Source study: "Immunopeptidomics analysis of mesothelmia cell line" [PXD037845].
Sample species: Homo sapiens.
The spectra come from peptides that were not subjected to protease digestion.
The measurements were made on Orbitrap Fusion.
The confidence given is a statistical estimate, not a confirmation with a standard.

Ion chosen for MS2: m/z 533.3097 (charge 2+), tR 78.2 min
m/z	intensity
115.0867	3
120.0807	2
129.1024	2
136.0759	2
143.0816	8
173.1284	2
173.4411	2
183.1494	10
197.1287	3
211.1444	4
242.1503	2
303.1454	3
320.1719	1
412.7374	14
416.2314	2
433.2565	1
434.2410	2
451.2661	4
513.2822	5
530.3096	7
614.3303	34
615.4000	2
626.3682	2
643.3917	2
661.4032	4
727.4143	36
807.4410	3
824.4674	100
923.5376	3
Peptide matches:
#1 AAVPLYRLY: 0.99
Mods: none
Formula: C52H80N12O12
Mass error: +2.8 ppm
Bond coverage: 5 of 8
Observed mass: 1064.605 Da
Order taken from the database: R7-Y9
Peak annotations:
- 115.0867: a2
- 136.0759: immonium Y
- 143.0816: b2
- 183.1494: PL-CO internal
- 197.1287: VP internal
- 211.1444: PL internal
- 242.1503: b3
- 320.1719: YR internal
- 412.7374: y6++
- 433.2565: y3-H2O
- 434.2410: y3-NH3
- 451.2661: y3
- 530.3096: PLYR internal
- 614.3303: y4
- 643.3917: PLYRL internal
- 727.4143: y5
- 807.4410: y6-NH3
- 824.4674: y6
- 923.5376: y7